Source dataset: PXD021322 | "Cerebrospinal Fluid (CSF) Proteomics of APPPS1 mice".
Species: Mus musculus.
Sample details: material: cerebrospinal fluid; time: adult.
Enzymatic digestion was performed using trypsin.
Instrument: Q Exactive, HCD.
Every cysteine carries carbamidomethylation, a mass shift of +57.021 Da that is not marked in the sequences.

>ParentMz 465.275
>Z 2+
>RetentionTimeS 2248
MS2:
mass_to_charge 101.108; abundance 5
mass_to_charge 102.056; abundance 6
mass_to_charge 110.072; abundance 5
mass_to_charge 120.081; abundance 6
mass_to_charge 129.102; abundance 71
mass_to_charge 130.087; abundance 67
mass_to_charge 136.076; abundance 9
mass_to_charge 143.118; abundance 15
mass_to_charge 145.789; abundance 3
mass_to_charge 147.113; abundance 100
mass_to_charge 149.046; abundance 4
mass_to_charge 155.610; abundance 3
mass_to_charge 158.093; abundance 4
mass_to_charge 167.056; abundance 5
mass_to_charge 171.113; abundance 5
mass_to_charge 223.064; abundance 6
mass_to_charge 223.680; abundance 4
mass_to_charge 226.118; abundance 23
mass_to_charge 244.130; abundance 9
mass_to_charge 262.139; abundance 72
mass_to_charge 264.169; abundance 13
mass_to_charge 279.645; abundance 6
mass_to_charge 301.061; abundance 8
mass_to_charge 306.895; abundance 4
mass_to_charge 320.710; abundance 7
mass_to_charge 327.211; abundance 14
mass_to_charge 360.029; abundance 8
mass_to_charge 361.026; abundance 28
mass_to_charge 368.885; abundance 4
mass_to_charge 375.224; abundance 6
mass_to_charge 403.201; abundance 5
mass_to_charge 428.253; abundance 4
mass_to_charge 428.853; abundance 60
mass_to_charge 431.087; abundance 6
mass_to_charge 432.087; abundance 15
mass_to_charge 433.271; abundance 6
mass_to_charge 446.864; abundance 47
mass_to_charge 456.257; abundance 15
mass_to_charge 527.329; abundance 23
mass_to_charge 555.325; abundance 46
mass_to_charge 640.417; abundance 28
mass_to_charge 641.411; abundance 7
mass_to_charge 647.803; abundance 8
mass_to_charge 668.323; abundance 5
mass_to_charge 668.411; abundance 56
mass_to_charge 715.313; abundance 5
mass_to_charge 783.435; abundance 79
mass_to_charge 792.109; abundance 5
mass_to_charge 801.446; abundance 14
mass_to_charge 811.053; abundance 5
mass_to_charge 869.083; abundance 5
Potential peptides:
- GLREVIDK - 0.99
Modified residues: none
Molecular formula: C40H72N12O13
Monoisotopic mass: 928.5342 Da
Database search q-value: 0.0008
Source protein: Phospholipid transfer protein (Pltp, P55065)
Position in protein: 467-474
Organism: Mus musculus
Residues the ladder does not order: G1-L2
Assigned peaks: 101.11 -> imm K; 102.06 -> imm E; 129.10 -> y1-H2O; 130.09 -> y1-NH3; 143.12 -> a2; 147.11 -> y1; 171.11 -> b2; 244.13 -> y2-H2O; 262.14 -> y2; 327.21 -> b3; 375.22 -> y3; 428.25 -> y7-NH3^2; 456.26 -> b4; 527.33 -> a5; 555.33 -> b5; 640.42 -> a6; 668.41 -> b6; 783.44 -> b7